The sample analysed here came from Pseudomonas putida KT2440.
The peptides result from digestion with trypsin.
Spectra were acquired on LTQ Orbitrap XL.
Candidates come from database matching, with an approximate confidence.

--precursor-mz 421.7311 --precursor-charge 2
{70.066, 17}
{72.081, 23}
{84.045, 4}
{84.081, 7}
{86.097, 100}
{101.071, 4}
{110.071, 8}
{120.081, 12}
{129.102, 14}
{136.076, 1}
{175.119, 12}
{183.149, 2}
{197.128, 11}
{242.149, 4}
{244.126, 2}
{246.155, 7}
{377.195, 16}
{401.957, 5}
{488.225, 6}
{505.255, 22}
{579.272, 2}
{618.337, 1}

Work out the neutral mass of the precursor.
841.448 Da. Working: subtract the proton mass 1.00728 from the m/z, then multiply by 2.

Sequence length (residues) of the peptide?
Residues: 7.

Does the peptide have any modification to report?
Yes. On the peptide: cyclisation to pyroglutamate on the N-terminus.

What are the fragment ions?
84.045: a1; 86.097: immonium L/I; 101.071: immonium Q; 175.119: y1; 197.128: a2; 242.149: internal-IQ; 246.155: y2; 377.195: y3; 488.225: y4-NH3; 505.255: y4; 618.337: y5

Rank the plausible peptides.
[Gln->pyro-Glu]-QIIQMAR, very strong

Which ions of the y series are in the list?
y1, y2, y3, y4 and y5.